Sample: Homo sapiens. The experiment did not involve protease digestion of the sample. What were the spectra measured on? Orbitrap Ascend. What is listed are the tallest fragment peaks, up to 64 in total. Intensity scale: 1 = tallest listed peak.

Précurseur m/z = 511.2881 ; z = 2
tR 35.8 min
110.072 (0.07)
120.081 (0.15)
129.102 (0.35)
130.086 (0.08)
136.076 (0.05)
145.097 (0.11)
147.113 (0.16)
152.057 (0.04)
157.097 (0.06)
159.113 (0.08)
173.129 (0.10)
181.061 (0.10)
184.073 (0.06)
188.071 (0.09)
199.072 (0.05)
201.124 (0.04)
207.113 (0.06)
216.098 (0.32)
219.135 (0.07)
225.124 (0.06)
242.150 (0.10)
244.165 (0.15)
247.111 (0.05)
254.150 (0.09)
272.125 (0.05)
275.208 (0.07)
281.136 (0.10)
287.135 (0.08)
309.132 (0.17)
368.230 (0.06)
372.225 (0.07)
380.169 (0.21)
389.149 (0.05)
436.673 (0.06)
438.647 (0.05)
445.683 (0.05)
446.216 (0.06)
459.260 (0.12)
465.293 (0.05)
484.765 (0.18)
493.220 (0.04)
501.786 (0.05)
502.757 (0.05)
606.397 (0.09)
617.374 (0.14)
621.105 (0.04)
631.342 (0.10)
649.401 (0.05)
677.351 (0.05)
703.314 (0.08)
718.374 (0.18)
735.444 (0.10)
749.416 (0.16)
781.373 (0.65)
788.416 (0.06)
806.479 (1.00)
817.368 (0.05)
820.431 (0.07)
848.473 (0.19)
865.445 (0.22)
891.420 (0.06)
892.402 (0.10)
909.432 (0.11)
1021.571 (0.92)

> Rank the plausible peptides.
1) SQAEAFLKK (99%)

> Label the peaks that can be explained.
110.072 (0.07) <unassigned>
120.081 (0.15) <F immonium>
129.102 (0.35) <y1-H2O>
130.086 (0.08) <y1-NH3>
136.076 (0.05) <unassigned>
145.097 (0.11) <unassigned>
147.113 (0.16) <y1>
152.057 (0.04) <unassigned>
157.097 (0.06) <unassigned>
159.113 (0.08) <unassigned>
173.129 (0.10) <unassigned>
181.061 (0.10) <unassigned>
184.073 (0.06) <unassigned>
188.071 (0.09) <unassigned>
199.072 (0.05) <b2-NH3>
201.124 (0.04) <unassigned>
207.113 (0.06) <unassigned>
216.098 (0.32) <b2>
219.135 (0.07) <unassigned>
225.124 (0.06) <unassigned>
242.150 (0.10) <unassigned>
244.165 (0.15) <unassigned>
247.111 (0.05) <unassigned>
254.150 (0.09) <unassigned>
272.125 (0.05) <internal AEA>
275.208 (0.07) <y2>
281.136 (0.10) <unassigned>
287.135 (0.08) <b3>
309.132 (0.17) <unassigned>
368.230 (0.06) <unassigned>
372.225 (0.07) <unassigned>
380.169 (0.21) <unassigned>
389.149 (0.05) <unassigned>
436.673 (0.06) <unassigned>
438.647 (0.05) <unassigned>
445.683 (0.05) <unassigned>
446.216 (0.06) <unassigned>
459.260 (0.12) <y8-NH3 2+>
465.293 (0.05) <unassigned>
484.765 (0.18) <unassigned>
493.220 (0.04) <unassigned>
501.786 (0.05) <unassigned>
502.757 (0.05) <unassigned>
606.397 (0.09) <y5>
617.374 (0.14) <unassigned>
621.105 (0.04) <unassigned>
631.342 (0.10) <unassigned>
649.401 (0.05) <unassigned>
677.351 (0.05) <unassigned>
703.314 (0.08) <unassigned>
718.374 (0.18) <unassigned>
735.444 (0.10) <y6>
749.416 (0.16) <unassigned>
781.373 (0.65) <unassigned>
788.416 (0.06) <unassigned>
806.479 (1.00) <y7>
817.368 (0.05) <unassigned>
820.431 (0.07) <unassigned>
848.473 (0.19) <unassigned>
865.445 (0.22) <unassigned>
891.420 (0.06) <unassigned>
892.402 (0.10) <unassigned>
909.432 (0.11) <unassigned>
1021.571 (0.92) <p>

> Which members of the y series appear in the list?
y1, y2, y5, y6 and y7.

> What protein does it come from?
E3 ubiquitin-protein ligase TTC3 (TTC3, P53804), residues 1661 to 1669.

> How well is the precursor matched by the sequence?
A theoretical m/z of 511.2875 puts the error at +1.2 ppm.

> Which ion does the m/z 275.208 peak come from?
The ion y2 gives the peak at m/z 275.208; it corresponds to the last 2 residues (KK), charge 1+.